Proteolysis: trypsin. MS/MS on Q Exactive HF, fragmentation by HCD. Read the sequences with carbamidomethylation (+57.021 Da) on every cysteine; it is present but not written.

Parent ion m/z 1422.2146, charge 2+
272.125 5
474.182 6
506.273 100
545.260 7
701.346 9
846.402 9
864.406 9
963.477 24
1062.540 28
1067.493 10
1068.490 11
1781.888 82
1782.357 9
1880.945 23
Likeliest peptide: VKDSN(deam)GVYVVPAFTGLGAPYWDPYAR
Assignment confidence: 85%
Mass error: +6.3 ppm; Bond coverage: 7 of 25; Neutral mass: 2842.415 Da; Order taken from the database: V1-N5, G6-V7, P11-A18, P19-D22, P23-R26
Annotation:
272.125 5 internal N(deam)GV
474.182 6 n/a
506.273 100 y4
545.260 7 b5
701.346 9 b7
846.402 9 b8-H2O
864.406 9 b8
963.477 24 b9
1062.540 28 b10
1067.493 10 y8
1068.490 11 y8 iso1
1781.888 82 y16
1782.357 9 n/a
1880.945 23 y17